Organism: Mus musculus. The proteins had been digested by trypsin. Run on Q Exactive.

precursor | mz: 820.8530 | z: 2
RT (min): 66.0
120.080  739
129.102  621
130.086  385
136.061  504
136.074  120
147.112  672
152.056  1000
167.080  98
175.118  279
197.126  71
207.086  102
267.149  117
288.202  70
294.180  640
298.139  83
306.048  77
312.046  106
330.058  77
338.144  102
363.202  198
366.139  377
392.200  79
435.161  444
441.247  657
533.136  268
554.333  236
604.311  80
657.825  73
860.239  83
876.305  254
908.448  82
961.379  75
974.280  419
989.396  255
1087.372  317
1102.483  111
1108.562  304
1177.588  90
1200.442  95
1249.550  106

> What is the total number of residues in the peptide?
Length: 13 residues.

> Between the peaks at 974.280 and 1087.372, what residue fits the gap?
The difference is 113.092, which corresponds to leucine or isoleucine (L/I), residue mass 113.084.

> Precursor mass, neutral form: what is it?
From (m/z − 1.00728) × 2 we get 1639.691 Da.

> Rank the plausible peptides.
[+42.0106]-GEHS[+79.9663]PDDNIIFFK
Reliability: 0.99

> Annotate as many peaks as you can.
- Imm-F, 120.080
- y1-H2O, 129.102
- y1-NH3, 130.086
- y1, 147.112
- y2, 294.180
- a3, 338.144
- b3, 366.139
- b4-H3PO4, 435.161
- y3, 441.247
- b4, 533.136
- y4, 554.333
- y11-H3PO4^2, 657.825
- b7, 860.239
- b8-H3PO4, 876.305
- b8, 974.280
- b9-H3PO4, 989.396
- b9, 1087.372
- b10-H3PO4, 1102.483
- y9, 1108.562
- y10-H3PO4, 1177.588
- b10, 1200.442
- b11-H3PO4, 1249.550

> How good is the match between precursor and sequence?
The calculated m/z comes out at 820.8533, for an error of -0.3 ppm.

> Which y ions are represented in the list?
y1, y2, y3, y4 and y9.